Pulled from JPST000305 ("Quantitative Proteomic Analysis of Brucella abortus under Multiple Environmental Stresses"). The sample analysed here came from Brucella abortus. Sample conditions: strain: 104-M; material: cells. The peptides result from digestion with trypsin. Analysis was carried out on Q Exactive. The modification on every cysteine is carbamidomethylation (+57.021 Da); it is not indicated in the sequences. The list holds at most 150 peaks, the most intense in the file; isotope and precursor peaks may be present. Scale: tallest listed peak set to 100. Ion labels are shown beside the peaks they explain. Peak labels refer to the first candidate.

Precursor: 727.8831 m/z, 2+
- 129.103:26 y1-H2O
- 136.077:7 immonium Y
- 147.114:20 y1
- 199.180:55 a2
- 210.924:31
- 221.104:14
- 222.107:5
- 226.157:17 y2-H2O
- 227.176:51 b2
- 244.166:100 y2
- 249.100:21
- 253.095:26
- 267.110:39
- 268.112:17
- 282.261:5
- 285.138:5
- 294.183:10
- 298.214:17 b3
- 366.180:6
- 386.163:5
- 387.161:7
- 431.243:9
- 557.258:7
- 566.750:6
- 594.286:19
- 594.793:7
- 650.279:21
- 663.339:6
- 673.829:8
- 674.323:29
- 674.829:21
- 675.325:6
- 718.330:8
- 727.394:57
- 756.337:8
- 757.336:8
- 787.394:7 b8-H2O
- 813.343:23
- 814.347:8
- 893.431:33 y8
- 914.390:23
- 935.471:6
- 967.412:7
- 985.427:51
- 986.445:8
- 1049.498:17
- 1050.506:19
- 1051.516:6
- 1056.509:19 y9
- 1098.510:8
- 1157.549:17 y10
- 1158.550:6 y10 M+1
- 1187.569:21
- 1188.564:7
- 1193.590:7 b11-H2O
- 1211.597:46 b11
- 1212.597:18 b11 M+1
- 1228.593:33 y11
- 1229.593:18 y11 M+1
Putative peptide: ILATYGGEYKDPK [very high]
Mass error: +4.4 ppm; Share of listed intensity explained: 45%; Bonds covered: 6 of 12; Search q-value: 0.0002; Measured neutral mass: 1453.752 Da; Stretches of unproven order: G6-D11